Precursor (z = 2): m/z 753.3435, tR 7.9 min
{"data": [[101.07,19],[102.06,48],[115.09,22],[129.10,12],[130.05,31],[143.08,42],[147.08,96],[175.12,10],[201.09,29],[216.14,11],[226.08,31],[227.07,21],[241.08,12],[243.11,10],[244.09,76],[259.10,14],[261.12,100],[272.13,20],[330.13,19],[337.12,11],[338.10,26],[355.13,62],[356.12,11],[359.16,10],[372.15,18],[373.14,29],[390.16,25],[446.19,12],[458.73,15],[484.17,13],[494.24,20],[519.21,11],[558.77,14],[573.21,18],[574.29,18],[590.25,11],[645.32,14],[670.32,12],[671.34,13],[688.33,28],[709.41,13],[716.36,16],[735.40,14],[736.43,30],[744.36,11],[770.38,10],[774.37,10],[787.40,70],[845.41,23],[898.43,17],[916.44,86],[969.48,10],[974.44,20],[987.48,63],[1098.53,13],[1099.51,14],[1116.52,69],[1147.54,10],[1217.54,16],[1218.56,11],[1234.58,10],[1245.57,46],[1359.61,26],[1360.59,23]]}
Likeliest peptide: AAESSKNVEAEENQ (confident, 99%)
Modifications: none
Cleavages seen: 12 of 13
Source protein: Probable transcription termination protein NusA (nusA, Q6LXI5)
Measured neutral mass: 1504.672 Da
Peaks accounted for: 101.07: Imm-Q, 102.06: Imm-E, 115.09: a2, 130.05: y1-NH3, 143.08: b2, 147.08: y1, 201.09: int(AE), 216.14: int(SK), 241.08: int(EE-H2O), 243.11: y2-H2O, 244.09: y2-NH3, 259.10: int(EE), 261.12: y2, 272.13: b3, 330.13: int(EAE), 359.16: b4, 372.15: y3-H2O, 373.14: y3-NH3, 390.16: y3, 446.19: b5, 458.73: b9 2+, 494.24: b10 2+, 519.21: y4, 558.77: b11 2+, 573.21: y5-NH3, 574.29: b6, 590.25: y5, 670.32: b7-H2O, 688.33: b7, 770.38: b8-NH3, 787.40: b8, 898.43: b9-H2O, 916.44: b9, 969.48: b10-H2O, 987.48: b10, 1116.52: b11, 1147.54: y10, 1217.54: y11-NH3, 1234.58: y11, 1245.57: b12, 1359.61: b13

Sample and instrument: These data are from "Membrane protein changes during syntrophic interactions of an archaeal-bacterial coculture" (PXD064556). The study covers Nitratidesulfovibrio vulgaris str. Hildenborough and Methanococcus maripaludis S2. Conditions of this sample: material: whole cells; medium: CCMA medium, anaerobic, 37 °C; time: stationary phase. Proteolytic enzyme: trypsin. Instrument and fragmentation method: Orbitrap Exploris 480, HCD.